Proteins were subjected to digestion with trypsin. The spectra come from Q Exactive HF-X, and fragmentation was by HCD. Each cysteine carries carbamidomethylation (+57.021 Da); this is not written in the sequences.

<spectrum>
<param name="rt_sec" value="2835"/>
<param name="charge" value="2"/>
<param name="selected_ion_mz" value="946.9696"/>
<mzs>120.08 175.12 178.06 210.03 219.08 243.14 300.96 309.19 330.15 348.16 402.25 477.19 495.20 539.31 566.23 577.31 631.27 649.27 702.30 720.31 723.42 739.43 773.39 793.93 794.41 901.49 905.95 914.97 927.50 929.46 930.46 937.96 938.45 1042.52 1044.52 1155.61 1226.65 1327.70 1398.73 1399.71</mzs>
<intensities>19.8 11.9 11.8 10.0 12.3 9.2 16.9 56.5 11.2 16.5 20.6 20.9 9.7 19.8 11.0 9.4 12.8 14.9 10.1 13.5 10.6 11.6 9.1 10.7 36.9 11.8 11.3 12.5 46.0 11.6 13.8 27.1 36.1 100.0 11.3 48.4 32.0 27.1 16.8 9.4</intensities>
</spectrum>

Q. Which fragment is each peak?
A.
m/z 120.08: imm F
m/z 175.12: y1
m/z 219.08: int. AM(ox)
m/z 330.15: b3-H2O
m/z 348.16: b3
m/z 402.25: y4
m/z 477.19: b4-H2O
m/z 495.20: b4
m/z 539.31: y5
m/z 566.23: b5
m/z 649.27: b6-H2O
m/z 720.31: b7-H2O
m/z 739.43: y7
m/z 773.39: y15^2+
m/z 914.97: prec-CH4SO^2+
m/z 927.50: y9
m/z 937.96: prec-H2O^2+
m/z 938.45: prec-NH3^2+
m/z 1042.52: y10
m/z 1155.61: y11
m/z 1226.65: y12
m/z 1327.70: y13
m/z 1398.73: y14

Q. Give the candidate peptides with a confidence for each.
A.
1. EFAM(ox)ATALN(deam)GMSLHGGLR - 0.99